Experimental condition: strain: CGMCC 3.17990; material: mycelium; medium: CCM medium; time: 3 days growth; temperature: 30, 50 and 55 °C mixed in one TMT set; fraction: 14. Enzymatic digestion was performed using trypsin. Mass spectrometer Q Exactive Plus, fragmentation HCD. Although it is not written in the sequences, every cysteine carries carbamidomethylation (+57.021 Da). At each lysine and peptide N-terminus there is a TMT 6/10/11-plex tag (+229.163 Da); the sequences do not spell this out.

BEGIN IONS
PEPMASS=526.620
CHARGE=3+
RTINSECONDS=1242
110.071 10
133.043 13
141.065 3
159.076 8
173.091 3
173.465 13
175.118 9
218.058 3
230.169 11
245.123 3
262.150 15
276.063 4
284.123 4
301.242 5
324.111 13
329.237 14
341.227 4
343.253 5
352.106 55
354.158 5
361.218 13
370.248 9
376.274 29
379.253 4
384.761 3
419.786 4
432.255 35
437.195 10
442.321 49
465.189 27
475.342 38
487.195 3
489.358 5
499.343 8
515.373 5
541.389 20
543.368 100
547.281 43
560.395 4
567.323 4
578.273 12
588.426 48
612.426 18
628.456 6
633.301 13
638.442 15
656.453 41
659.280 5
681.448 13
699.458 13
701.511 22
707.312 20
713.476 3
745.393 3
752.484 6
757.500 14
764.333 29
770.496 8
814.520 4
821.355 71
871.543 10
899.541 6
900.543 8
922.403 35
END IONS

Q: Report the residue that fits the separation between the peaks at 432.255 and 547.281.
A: The gap is 115.026, which matches aspartate (D), residue mass 115.027.

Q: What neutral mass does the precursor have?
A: It comes to 1576.838 Da, via (m/z − 1.00728) × 3.

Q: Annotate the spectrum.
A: y1 +R (175.118) | y2 +S (262.150) | y3 +V (361.218) | y4 +A (432.255) | y5 +D (547.281) | y6 +C (707.312) | y6++ (354.158) | y7 +G (764.333) | y8 +G (821.355) | y9 +T (922.403) | b1 +V (329.237) | b2 +L (442.321) | b3 +T (543.368) | b4 +I (656.453) | b5 +T (757.500) | b6 +G (814.520) | b7 +G (871.543) | y2-NH3 (245.123) | b4-H2O (638.442) | a1 (301.242) | a3 (515.373) | a4 (628.456) | internal-TG-H2O (141.065) | internal-TG (159.076) | internal-GC (218.058) | internal-CD (276.063) | imm. C(cam) (133.043) | tag ion (230.169)

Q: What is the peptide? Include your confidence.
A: VLTITGGCDAVSR
Probability correct: 99%

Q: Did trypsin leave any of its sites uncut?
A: No, none.

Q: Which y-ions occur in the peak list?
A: y1, y2, y3, y4, y5, y6, y7, y8 and y9.

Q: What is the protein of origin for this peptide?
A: K Homology domain-containing protein (CTHT_0025510, G0S5Z9, Chaetomium thermophilum), residues 97 to 109.

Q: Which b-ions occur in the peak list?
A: b1, b2, b3, b4, b5, b6 and b7.